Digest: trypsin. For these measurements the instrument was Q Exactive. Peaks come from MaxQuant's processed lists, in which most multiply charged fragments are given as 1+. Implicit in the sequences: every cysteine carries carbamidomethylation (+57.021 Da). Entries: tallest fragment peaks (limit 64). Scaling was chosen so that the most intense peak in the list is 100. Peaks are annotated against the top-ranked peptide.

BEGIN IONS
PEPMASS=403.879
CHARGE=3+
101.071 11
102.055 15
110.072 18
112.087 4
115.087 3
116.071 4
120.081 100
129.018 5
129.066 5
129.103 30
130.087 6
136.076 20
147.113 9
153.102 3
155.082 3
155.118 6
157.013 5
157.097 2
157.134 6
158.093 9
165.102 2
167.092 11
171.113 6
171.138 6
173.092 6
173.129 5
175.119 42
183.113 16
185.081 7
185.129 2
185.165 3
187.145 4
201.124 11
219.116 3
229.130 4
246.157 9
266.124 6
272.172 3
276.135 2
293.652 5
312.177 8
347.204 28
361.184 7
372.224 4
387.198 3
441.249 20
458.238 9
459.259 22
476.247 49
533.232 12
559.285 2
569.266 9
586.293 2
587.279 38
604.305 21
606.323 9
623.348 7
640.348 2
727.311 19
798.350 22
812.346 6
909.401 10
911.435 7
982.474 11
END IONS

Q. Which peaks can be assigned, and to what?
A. imm(F) (120.081), y4 (476.247), y1 (175.119), y5-NH3 (587.279), y3 (347.204), b5 (459.259), y5 (604.305), b5-H2O (441.249), b2-NH3 (183.113), imm(E) (102.055), imm(Q) (101.071), y1-NH3 (158.093), y2 (246.157), y4-H2O (458.238), b6 (606.323), y10 3+ (361.184), internal AT (173.092), y5-H2O 2+ (293.652), imm(R-NH3) (112.087), y2-NH3 (229.130), b4 (372.224), internal AT-H2O (155.082), y5-H2O (586.293), internal FQ (276.135), y3-H2O 2+ (165.102)

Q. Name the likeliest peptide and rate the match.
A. KATASFQETAR [99%]